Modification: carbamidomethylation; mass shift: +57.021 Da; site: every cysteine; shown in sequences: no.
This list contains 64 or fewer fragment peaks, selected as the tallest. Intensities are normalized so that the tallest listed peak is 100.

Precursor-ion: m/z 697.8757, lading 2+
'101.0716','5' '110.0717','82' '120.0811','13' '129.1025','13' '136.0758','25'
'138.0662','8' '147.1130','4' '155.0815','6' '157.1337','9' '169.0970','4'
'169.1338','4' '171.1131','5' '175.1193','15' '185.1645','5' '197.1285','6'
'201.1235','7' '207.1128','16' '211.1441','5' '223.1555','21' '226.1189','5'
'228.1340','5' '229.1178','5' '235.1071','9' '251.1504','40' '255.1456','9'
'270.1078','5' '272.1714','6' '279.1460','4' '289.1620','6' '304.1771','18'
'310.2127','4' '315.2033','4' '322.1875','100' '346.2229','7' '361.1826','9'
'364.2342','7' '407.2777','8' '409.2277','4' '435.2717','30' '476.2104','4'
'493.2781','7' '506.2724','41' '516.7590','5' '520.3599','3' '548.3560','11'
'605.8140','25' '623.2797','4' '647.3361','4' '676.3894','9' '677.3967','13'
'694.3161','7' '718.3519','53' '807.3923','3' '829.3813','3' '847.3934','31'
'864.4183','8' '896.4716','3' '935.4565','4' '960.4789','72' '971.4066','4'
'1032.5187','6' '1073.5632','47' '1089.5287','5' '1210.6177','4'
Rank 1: ALHLLEPDFSPR [0.99]
Calculated mass: 1393.7354 Da | Intensity explained: 76% | Bonds covered: 8 of 11 | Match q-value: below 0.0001 | Protein: Cysteine--tRNA ligase (cysS, Q1D924) | Location: 121-132
Fragment ions: 110.07 [imm(H)]; 120.08 [imm(F)]; 157.13 [a2]; 175.12 [y1]; 207.11 [internal FS-CO]; 223.16 [internal LH-CO]; 235.11 [internal FS]; 251.15 [internal LH]; 255.15 [y2-NH3]; 272.17 [y2]; 304.18 [b3-H2O]; 322.19 [b3]; 364.23 [internal LHL]; 407.28 [a4]; 435.27 [b4]; 493.28 [internal HLLE]; 506.27 [y4]; 520.36 [a5]; 548.36 [b5]; 605.81 [y10++]; 677.40 [b6]; 718.35 [y6]; 829.38 [y7-H2O]; 847.39 [y7]; 960.48 [y8]; 1073.56 [y9]; 1210.62 [y10]
Probably mixed in: LGGVASGAVQAGLDGYPGLPHR, charge 3, m/z 698.04; its peaks: 171.11 [b2]; 228.13 [b3]; 409.23 [y3]; 676.39 [y6]; 896.47 [y8]

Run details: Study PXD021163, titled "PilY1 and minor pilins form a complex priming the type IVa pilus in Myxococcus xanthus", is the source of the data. The analysed material came from Myxococcus xanthus DK 1622. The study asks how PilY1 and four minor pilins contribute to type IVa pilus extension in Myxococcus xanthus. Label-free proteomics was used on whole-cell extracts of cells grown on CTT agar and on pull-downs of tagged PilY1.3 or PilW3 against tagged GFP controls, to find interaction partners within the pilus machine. Experimental condition: strain: DK1622 derivative. The proteins underwent trypsin digestion. Spectrometer: Q Exactive.